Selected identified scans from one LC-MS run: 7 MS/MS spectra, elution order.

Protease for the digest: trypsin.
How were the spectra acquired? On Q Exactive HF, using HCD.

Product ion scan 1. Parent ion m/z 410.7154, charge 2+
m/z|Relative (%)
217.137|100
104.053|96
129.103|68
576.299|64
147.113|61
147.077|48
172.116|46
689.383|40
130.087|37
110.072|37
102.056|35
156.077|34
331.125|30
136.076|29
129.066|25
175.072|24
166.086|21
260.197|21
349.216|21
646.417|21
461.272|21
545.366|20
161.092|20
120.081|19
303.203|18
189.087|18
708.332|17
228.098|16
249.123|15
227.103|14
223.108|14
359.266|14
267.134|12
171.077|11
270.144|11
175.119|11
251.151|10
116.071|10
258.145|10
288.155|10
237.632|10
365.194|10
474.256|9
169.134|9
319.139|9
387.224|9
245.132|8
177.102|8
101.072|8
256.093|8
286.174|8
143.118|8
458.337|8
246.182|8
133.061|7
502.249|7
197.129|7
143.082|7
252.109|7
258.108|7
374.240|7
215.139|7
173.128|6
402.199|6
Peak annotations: 104.053 immonium M, 129.103 y1-H2O, 130.087 y1-NH3, 147.113 y1, 217.137 a2, 245.132 b2, 246.182 y2, 286.174 y3-NH3, 303.203 y3, 331.125 internal-DSAG, 374.240 y4, 402.199 parent-NH3++, 461.272 y5, 576.299 y6, 689.383 y7
Peptide call: MLDSAGVK, probability 99%
Mods: none; Precursor error: +0.3 ppm; Intensity explained: 43%; Measured neutral mass: 819.416 Da

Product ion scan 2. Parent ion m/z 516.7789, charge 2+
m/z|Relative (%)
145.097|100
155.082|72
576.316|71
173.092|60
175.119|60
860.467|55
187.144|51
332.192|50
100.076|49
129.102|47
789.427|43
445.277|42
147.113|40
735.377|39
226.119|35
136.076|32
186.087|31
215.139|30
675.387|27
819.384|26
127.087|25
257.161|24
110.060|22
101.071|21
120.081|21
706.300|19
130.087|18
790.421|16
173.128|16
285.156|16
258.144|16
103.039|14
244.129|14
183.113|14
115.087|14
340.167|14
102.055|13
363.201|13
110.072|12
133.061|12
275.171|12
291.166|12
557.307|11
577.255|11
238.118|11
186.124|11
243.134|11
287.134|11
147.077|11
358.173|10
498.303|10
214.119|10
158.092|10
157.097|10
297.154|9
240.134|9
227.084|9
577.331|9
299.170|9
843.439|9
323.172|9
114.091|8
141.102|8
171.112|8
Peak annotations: 101.071 immonium Q, 129.102 y1-H2O, 130.087 y1-NH3, 145.097 a2, 147.113 y1, 155.082 b2-H2O, 158.092 internal-AN-CO, 171.112 internal-LG, 173.092 b2, 186.087 internal-AN, 186.124 internal-NV-CO, 214.119 internal-NV, 226.119 b3-H2O, 244.129 b3, 257.161 y2-H2O, 258.144 y2-NH3, 275.171 y2, 285.156 internal-ANV, 287.134 internal-TAN, 299.170 internal-LGQ, 332.192 y3, 358.173 b4, 445.277 y4, 576.316 y5, 675.387 y6, 789.427 y7, 843.439 y8-NH3, 860.467 y8
Peptide call: ATANVMLGQK, probability 99%
Mods: none; Precursor error: -0.1 ppm; Intensity explained: 57%; Measured neutral mass: 1031.543 Da

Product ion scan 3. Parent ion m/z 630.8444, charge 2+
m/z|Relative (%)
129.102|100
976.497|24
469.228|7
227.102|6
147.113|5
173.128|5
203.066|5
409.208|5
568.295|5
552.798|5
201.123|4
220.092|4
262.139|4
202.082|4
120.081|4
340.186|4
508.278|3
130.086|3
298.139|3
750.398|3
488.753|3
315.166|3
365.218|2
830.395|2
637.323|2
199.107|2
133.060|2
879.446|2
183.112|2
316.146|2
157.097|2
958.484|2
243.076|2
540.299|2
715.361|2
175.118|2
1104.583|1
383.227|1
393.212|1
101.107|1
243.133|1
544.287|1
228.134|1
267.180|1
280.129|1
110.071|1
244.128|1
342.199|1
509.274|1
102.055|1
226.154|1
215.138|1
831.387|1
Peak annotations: 101.107 immonium K, 102.055 immonium E, 120.081 immonium F, 129.102 a2, 130.086 y1-NH3, 147.113 y1, 157.097 b2, 199.107 internal-PE-CO, 215.138 internal-EI-CO, 226.154 internal-KP, 227.102 internal-PE, 243.133 internal-EI, 244.128 y2-H2O, 262.139 y2, 267.180 b3-H2O, 340.186 internal-PEI, 342.199 internal-IEV, 365.218 b4-NH3, 409.208 y3, 469.228 internal-PEIE, 488.753 y8++, 508.278 y4, 544.287 y9-NH3++, 552.798 y9++, 568.295 internal-PEIEV, 637.323 y5, 715.361 internal-PEIEVF, 750.398 y6, 879.446 y7, 958.484 y8-H2O, 976.497 y8, 1104.583 y9
Peptide call: GVKPEIEVFDK, probability 99%
Mods: none; Precursor error: -1.5 ppm; Intensity explained: 81%; Measured neutral mass: 1259.674 Da

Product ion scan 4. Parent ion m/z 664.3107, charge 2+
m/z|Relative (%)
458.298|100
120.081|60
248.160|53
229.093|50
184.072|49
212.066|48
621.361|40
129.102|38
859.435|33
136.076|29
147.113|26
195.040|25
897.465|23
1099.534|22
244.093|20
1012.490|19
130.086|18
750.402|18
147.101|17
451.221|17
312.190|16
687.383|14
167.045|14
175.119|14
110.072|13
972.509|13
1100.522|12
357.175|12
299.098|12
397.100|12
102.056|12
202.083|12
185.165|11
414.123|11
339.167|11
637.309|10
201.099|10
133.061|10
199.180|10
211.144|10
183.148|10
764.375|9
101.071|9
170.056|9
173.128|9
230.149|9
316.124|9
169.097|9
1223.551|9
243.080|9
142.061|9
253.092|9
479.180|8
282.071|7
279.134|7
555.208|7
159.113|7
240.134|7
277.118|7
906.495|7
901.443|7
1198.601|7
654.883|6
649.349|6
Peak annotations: 102.056 immonium E, 120.081 immonium F, 129.102 y1-H2O, 130.086 y1-NH3, 136.076 immonium Y, 147.113 y1, 183.148 internal-PI-CO, 184.072 internal-NS-H2O, 201.099 a2, 202.083 internal-NS, 211.144 internal-PI, 212.066 b2-NH3, 229.093 b2, 230.149 y2-H2O, 248.160 y2, 277.118 internal-FE, 299.098 b3-NH3, 312.190 internal-PIT, 316.124 b3, 414.123 b4-NH3, 458.298 y4, 479.180 internal-SDFE, 555.208 internal-DFEY, 621.361 y5, 750.402 y6, 897.465 y7, 1012.490 y8, 1099.534 y9
Peptide call: NNSDFEYPITK, probability 99%
Mods: none; Precursor error: -1.8 ppm; Intensity explained: 64%; Measured neutral mass: 1326.607 Da

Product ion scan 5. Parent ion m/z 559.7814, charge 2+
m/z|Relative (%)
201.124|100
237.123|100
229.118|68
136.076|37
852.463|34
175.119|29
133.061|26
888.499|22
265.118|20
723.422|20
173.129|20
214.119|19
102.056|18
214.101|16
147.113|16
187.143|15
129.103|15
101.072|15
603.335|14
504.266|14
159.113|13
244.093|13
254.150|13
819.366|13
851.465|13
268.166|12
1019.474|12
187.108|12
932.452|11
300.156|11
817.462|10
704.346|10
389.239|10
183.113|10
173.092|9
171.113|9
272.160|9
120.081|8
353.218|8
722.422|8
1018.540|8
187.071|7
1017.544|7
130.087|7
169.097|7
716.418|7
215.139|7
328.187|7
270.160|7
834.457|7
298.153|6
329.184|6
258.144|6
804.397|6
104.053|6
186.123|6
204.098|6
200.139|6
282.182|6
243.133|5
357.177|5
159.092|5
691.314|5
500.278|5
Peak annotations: 102.056 immonium E, 129.103 y1-H2O, 130.087 y1-NH3, 147.113 y1, 159.113 a2, 169.097 b2-H2O, 187.108 b2, 282.182 b3-H2O, 704.346 y6, 819.366 y7, 932.452 y8, 1019.474 y9
Peptide call: VSLDALEEDK, probability 90%
Mods: none; Precursor error: -1.8 ppm; Intensity explained: 14%; Measured neutral mass: 1117.548 Da
Another precursor seems to contribute: VEATIVDLEK, 2+, precursor 558.81. Ions: 229.118 b2, 300.156 b3, 389.239 y3, 504.266 y4, 603.335 y5, 716.418 y6, 817.462 y7, 888.499 y8, 1017.544 y9

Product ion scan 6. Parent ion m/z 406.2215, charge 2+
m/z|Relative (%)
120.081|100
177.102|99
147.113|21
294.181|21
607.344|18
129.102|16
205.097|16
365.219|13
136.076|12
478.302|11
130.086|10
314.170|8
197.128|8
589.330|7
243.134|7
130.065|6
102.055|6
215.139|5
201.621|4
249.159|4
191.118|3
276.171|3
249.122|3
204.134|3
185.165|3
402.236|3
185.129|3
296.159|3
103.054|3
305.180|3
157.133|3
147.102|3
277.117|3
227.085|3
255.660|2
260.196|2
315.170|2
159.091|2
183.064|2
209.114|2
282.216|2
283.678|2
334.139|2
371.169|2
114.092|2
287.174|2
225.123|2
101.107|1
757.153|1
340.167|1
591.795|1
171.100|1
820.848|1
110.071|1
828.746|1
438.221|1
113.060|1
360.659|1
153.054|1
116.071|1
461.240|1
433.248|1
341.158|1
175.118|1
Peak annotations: 101.107 immonium K, 102.055 immonium E, 120.081 immonium F, 129.102 y1-H2O, 130.086 y1-NH3, 147.113 y1, 157.133 internal-LA-CO, 177.102 a2, 185.129 internal-LA, 205.097 b2, 215.139 internal-EL-CO, 225.123 internal-EL-H2O, 243.134 internal-EL, 249.122 internal-FE-CO, 276.171 y2-H2O, 277.117 internal-FE, 294.181 y2, 296.159 internal-ELA-H2O, 314.170 internal-ELA, 334.139 b3, 365.219 y3, 461.240 internal-FELA, 478.302 y4, 589.330 y5-H2O, 607.344 y5
Peptide call: GFELAFK, probability 98%
Mods: none; Precursor error: +1.1 ppm; Intensity explained: 80%; Measured neutral mass: 810.428 Da

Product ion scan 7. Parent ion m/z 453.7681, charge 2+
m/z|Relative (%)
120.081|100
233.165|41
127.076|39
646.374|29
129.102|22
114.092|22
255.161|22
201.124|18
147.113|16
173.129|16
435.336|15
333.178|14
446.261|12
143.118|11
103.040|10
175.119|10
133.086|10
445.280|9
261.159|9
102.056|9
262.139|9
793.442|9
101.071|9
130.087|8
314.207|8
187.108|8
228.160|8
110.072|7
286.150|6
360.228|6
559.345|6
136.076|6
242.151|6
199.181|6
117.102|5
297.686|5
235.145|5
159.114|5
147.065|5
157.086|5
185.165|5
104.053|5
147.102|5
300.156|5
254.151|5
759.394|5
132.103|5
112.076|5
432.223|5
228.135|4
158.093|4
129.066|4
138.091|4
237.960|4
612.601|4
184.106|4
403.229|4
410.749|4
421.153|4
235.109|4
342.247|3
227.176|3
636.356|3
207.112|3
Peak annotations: 120.081 immonium F, 129.102 y1-H2O, 130.087 y1-NH3, 147.113 y1, 233.165 a2, 261.159 b2, 262.139 y2, 300.156 internal-LAD, 314.207 internal-SIL, 333.178 y3, 446.261 y4, 559.345 y5, 646.374 y6, 793.442 y7
Peptide call: LFSILADK, probability 99%
Mods: none; Precursor error: -0.6 ppm; Intensity explained: 43%; Measured neutral mass: 905.522 Da